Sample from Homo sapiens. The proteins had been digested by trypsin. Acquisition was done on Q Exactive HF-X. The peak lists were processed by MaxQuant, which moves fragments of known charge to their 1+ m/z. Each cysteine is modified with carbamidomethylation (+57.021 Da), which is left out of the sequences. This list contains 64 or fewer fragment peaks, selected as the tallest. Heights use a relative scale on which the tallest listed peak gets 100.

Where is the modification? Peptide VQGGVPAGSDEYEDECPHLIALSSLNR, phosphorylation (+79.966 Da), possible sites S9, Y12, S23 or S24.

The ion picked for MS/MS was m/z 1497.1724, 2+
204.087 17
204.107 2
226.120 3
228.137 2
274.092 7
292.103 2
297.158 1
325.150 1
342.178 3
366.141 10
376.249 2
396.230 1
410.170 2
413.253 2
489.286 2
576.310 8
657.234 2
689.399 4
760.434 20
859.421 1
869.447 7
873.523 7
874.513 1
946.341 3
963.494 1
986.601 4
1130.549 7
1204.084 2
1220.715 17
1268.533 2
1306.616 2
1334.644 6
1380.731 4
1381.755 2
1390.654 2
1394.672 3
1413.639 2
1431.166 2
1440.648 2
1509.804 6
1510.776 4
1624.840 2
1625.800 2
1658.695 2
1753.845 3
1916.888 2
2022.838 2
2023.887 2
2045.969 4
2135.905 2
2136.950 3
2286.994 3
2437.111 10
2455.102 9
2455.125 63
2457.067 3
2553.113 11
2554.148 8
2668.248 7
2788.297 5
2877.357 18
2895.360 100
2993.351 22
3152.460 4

It sits on S9: VQGGVPAGS[Phospho]DEYEDECPHLIALSSLNR. There is a fit between y16 at 1916.888 and y17 at 2045.969 and S9, and none between y16 at 1916.888 and y17 at 2045.969 and Y12. The evidence from y5 at 576.310, y7 at 760.434 and y11 at 1220.715 fits S9 and not S23. For y5 at 576.310, y7 at 760.434 and y11 at 1220.715, S9 gives a match and placement on S24 gives none.

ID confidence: 0.99
What each peak is: 2455.125 (y22-H3PO4) | 2993.351 (precursor) | 760.434 (y7) | 1220.715 (y11) | 2553.113 (y22) | 2554.148 (y23-H3PO4) | 576.310 (y5) | 873.523 (y8) | 2668.248 (y25-H3PO4) | 1509.804 (y13) | 1334.644 (y25-H3PO4²⁺) | 689.399 (y6) | 1380.731 (y12) | 2045.969 (y17) | 986.601 (y9) | 342.178 (b4) | 2286.994 (y20-H3PO4) | 226.120 (internal-PAG) | 1753.845 (y15) | 489.286 (y4) | 1624.840 (y14) | 2022.838 (b19-H3PO4) | 2135.905 (b20-H3PO4) | 228.137 (b2) | 1916.888 (y16) | 1268.533 (y22-NH3²⁺) | 325.150 (b4-NH3)